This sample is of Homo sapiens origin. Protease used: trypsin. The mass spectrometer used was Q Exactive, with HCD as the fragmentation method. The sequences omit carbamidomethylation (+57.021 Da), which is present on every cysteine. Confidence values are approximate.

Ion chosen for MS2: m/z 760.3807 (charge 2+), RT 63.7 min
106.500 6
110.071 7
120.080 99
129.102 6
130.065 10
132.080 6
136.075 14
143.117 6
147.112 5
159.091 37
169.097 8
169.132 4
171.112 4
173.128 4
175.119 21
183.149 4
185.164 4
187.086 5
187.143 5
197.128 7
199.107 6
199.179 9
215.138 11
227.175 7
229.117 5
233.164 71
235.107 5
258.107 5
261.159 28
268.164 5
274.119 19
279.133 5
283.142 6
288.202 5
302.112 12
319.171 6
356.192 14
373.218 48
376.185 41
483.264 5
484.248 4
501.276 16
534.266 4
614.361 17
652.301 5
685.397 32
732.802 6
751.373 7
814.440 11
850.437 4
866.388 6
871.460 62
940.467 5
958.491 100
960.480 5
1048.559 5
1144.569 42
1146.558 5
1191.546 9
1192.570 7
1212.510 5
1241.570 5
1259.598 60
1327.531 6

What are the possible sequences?
- FLDWSGEALQPTR, secure, 99%

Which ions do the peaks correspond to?
120.080 -> imm(F), 159.091 -> imm(W), 171.112 -> PT-CO internal, 175.119 -> y1, 199.107 -> PT internal, 229.117 -> LD internal, 233.164 -> a2, 258.107 -> GEA internal, 261.159 -> b2, 274.119 -> WS internal, 302.112 -> DW internal, 356.192 -> y3-NH3, 373.218 -> y3, 376.185 -> b3, 483.264 -> y4-H2O, 484.248 -> y4-NH3, 501.276 -> y4, 614.361 -> y5, 685.397 -> y6, 751.373 -> parent-H2O++, 814.440 -> y7, 871.460 -> y8, 958.491 -> y9, 1144.569 -> y10, 1259.598 -> y11

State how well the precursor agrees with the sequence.
The mass error is +0.1 ppm, as the calculated m/z is 760.3806.